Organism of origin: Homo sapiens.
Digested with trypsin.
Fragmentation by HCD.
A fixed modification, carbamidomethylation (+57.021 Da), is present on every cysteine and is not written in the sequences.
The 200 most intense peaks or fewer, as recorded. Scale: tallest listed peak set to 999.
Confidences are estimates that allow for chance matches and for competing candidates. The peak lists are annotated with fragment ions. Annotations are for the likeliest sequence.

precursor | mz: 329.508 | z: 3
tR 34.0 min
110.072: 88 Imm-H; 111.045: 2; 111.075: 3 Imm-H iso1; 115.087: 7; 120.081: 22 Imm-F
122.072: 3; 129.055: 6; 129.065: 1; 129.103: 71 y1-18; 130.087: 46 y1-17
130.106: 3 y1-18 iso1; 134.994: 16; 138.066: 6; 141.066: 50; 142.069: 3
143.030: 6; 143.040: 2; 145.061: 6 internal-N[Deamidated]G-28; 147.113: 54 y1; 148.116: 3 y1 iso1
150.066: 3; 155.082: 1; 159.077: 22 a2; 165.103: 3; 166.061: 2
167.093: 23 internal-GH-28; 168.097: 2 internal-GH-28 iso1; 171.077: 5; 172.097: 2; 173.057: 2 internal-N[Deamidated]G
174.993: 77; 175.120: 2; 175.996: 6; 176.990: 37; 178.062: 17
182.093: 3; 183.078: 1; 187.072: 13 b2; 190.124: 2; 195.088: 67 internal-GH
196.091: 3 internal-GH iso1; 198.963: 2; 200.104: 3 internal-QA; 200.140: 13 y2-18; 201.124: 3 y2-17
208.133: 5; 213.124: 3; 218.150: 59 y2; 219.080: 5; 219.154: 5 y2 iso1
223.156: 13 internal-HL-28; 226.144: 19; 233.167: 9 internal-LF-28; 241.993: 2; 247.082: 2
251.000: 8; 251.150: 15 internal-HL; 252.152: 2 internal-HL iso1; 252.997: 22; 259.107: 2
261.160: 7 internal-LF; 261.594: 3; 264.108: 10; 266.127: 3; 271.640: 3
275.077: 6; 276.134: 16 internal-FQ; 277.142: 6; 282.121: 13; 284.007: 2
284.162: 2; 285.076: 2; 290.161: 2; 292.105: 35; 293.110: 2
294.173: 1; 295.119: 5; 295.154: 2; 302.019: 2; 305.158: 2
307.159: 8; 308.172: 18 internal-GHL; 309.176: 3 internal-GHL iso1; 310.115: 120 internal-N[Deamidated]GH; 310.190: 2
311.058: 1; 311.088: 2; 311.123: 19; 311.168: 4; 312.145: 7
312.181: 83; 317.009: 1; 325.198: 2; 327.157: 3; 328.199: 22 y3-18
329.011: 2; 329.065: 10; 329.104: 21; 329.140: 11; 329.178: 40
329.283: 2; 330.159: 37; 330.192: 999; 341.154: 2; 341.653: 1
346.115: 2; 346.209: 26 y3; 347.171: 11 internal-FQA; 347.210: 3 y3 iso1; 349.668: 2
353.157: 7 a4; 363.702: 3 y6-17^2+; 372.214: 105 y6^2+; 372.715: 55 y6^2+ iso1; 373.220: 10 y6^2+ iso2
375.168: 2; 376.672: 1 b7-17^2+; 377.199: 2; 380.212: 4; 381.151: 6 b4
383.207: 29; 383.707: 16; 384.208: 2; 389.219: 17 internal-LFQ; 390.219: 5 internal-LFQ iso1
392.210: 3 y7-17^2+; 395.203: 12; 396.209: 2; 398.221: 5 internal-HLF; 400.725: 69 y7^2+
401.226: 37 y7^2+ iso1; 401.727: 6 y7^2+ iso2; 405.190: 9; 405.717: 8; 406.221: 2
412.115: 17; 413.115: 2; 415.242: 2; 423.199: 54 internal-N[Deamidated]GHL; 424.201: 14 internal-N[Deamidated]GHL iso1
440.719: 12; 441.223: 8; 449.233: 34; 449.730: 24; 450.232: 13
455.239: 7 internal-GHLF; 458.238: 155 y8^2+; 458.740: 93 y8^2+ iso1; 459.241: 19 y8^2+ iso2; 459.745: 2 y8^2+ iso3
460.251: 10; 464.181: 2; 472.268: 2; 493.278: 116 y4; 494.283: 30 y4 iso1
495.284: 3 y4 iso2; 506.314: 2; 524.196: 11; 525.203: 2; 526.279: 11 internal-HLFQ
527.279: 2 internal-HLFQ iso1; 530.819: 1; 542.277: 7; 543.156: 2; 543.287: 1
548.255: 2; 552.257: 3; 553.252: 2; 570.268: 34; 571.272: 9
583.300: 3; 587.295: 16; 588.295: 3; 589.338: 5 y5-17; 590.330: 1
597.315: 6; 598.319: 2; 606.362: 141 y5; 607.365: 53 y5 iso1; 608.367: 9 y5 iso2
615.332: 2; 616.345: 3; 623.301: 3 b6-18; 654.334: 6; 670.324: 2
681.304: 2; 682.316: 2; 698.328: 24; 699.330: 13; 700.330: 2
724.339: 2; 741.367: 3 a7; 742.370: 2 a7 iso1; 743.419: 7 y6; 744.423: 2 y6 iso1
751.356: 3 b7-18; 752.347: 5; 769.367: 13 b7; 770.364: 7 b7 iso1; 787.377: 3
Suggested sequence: AN[Deamidated]GHLFQAK
ID confidence: 99%
Elemental formula: C44H67N13O13
Theoretical neutral mass: 985.4981 Da
Share of listed intensity explained: 47%
Cleavages seen: 8 of 8
Measured neutral mass: 985.502 Da
Order not shown by the fragments: none